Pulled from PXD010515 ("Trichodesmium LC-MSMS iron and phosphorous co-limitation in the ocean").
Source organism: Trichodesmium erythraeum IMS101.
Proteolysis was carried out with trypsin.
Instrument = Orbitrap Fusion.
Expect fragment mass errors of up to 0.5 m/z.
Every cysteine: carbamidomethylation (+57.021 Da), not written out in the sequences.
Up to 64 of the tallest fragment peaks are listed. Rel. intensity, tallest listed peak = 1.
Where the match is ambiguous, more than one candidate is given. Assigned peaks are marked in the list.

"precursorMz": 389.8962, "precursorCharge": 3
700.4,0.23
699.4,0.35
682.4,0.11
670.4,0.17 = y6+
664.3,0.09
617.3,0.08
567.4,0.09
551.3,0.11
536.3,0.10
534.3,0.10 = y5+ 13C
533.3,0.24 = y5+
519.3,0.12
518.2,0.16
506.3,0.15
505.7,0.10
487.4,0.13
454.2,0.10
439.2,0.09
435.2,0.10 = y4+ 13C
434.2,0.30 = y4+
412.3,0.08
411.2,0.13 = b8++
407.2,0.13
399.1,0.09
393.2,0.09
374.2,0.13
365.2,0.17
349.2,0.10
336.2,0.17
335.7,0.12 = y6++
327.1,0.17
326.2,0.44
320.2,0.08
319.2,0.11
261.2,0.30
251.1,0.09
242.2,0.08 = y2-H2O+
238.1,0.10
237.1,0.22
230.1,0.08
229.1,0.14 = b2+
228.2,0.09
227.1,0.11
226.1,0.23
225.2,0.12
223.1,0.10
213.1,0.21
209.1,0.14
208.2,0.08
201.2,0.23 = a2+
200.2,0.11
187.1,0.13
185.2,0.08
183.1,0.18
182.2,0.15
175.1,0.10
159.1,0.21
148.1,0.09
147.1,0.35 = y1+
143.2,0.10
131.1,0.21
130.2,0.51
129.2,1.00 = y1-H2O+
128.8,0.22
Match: VEGLVHVSSLK (very strong, 99%)
Molecular formula: C52H90N14O16
Mass error: +0.7 ppm
Intensity explained: 28%
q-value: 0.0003